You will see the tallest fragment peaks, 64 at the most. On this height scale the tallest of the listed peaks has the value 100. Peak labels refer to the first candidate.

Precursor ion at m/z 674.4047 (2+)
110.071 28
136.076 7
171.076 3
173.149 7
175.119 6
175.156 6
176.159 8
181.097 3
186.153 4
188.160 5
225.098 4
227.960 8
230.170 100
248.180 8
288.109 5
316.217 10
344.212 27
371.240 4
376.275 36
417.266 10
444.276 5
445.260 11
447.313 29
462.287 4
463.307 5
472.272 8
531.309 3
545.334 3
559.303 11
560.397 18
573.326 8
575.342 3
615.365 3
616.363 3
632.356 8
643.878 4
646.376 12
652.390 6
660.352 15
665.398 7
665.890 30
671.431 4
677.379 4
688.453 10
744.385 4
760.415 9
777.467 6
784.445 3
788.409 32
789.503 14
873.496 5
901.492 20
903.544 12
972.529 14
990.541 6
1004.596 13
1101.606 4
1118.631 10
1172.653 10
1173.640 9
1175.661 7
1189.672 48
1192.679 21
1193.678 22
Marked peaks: 376.275 (y1) | 447.313 (y2) | 560.397 (y3) | 688.453 (y4) | 789.503 (y5) | 903.544 (y6) | 1004.596 (y7) | 344.212 (b1) | 445.260 (b2) | 559.303 (b3) | 660.352 (b4) | 788.409 (b5) | 901.492 (b6) | 972.529 (b7) | 671.431 (y4-NH3) | 316.217 (a1) | 417.266 (a2) | 531.309 (a3) | 632.356 (a4) | 760.415 (a5) | 873.496 (a6) | 665.398 (p-H2O^2) | 665.890 (p-NH3^2) | 230.170 (whole tag)
Match: (tmt)-NTNTQLAK(tmt)
Assignment confidence: almost certain
Monoisotopic mass: 1346.7924 Da
Bonds covered: 7 of 7
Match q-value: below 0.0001
From protein: Integrator complex subunit 5 (omd, Q9VFS6)
Protein positions: 935-942
Taxon: Drosophila melanogaster
Neutral mass: 1346.795 Da

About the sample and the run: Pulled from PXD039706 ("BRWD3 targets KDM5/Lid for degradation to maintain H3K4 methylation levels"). The sample analysed here came from Drosophila melanogaster. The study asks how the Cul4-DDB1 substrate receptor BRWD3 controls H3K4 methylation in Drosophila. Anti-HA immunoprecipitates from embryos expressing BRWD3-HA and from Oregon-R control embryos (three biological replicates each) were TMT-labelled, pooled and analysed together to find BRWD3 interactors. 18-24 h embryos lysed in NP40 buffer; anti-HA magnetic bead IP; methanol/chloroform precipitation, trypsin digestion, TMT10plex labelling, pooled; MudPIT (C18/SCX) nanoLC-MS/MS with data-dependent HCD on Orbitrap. Conditions of this sample: material: embryos; time: 18-24 h after egg laying; extract: anti-HA immunoprecipitation; mixed conditions: BRWD3-HA IP and Oregon-R control IP, 3 replicates each. Digestion protease: trypsin. The mass spectrometer used was Orbitrap Fusion, with HCD as the fragmentation method.